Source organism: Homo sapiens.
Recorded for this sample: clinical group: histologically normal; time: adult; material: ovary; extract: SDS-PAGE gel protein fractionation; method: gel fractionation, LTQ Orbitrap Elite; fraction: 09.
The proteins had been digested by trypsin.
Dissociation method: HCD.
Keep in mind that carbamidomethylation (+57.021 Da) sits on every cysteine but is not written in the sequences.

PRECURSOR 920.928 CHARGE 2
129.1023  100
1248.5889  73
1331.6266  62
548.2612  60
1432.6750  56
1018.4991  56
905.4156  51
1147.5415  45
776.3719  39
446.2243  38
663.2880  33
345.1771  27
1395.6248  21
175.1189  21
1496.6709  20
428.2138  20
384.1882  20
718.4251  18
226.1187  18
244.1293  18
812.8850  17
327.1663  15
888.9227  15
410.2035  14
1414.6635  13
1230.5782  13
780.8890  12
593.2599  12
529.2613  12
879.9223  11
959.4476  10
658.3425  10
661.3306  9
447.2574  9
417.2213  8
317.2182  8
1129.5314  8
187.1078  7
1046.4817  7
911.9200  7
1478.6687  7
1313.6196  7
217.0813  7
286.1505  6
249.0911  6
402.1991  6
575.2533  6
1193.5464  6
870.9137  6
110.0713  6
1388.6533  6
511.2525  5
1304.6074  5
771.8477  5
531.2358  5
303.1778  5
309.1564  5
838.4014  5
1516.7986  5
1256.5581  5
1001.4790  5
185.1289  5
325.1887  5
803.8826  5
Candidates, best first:
#1 TDKTM(ox)TELEIDMNQR - firm, 99%
Calculated mass: 1839.8343 Da; Backbone bonds with an ion: 13 of 14; Source protein: Ubiquitin carboxyl-terminal hydrolase 5 (USP5, P45974); Taxon: Homo sapiens; Order not fixed by the main ion series: T1-D2
Assignments: y10+ 1248.5889; y11-CH4SO+ 1331.6266; y4+ 548.2612; y12-CH4SO+ 1432.6750; y8+ 1018.4991; y7+ 905.4156; y9+ 1147.5415; y6+ 776.3719; b4+ 446.2243; y5+ 663.2880; b3+ 345.1771; y11+ 1395.6248; y1+ 175.1189; y12+ 1496.6709; b4-H2O+ 428.2138; int(DK) 244.1293; y13++ 812.8850; b3-H2O+ 327.1663; parent-CH4SO++ 888.9227; y10-H2O+ 1230.5782; y13-CH4SO++ 780.8890; b5+ 593.2599; b5-CH4SO+ 529.2613; y3+ 417.2213; y9-H2O+ 1129.5314; parent-H2O++ 911.9200; y12-H2O+ 1478.6687; b2+ 217.0813; y2-NH3+ 286.1505; int(TM(ox)) 249.0911; b5-H2O+ 575.2533; y4-NH3+ 531.2358; y2+ 303.1778; y8-NH3+ 1001.4790; y13-H2O++ 803.8826